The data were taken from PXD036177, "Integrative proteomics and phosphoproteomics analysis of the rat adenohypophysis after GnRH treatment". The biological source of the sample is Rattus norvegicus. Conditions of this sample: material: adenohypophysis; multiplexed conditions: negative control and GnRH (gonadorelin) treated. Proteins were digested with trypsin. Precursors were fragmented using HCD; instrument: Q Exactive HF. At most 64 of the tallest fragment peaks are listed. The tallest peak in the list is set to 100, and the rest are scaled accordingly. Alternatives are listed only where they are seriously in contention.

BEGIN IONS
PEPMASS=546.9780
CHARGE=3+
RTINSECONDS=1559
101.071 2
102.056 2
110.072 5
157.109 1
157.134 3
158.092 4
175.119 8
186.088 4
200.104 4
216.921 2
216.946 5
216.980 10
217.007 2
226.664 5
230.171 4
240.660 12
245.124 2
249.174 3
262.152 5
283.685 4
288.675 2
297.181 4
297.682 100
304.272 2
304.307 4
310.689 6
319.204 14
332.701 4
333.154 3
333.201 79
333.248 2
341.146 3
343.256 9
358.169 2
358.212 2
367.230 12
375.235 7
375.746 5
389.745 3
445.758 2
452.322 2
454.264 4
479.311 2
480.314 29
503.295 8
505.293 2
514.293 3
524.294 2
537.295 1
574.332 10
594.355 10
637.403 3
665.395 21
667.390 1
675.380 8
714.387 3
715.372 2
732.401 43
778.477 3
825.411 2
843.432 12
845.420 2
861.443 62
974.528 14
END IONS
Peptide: (+229.16)-LHNAIEGTAQLSR (99%)
Formula: C67[13C]4H120N21[15N]O22; Backbone bonds with an ion: 12 of 12; Protein match: H/ACA ribonucleoprotein complex subunit DKC1 (Dkc1, P40615); Protein positions: 160-172; Species: Rattus norvegicus; Residues the ladder does not order: none
Peak annotations: 101.071 imm Q, 102.056 imm E, 110.072 imm H, 157.109 y1-18, 158.092 y1-17, 175.119 y1, 186.088 int(NA), 200.104 int(AQ), 230.171 whole tag, 240.660 b2^2+, 245.124 y2-17, 262.152 y2, 288.675 b3-18^2+, 297.682 b3^2+, 333.201 b4^2+, 343.256 b1, 358.212 y3-17, 375.235 y3, 389.745 b5^2+, 452.322 a2, 454.264 b6^2+, 480.314 b2, 503.295 y4, 524.294 b8-18^2+, 574.332 y5, 594.355 b3, 637.403 a4, 665.395 b4, 675.380 y6, 714.387 y7-18, 715.372 y7-17, 732.401 y7, 778.477 b5, 843.432 y8-18, 861.443 y8, 974.528 y9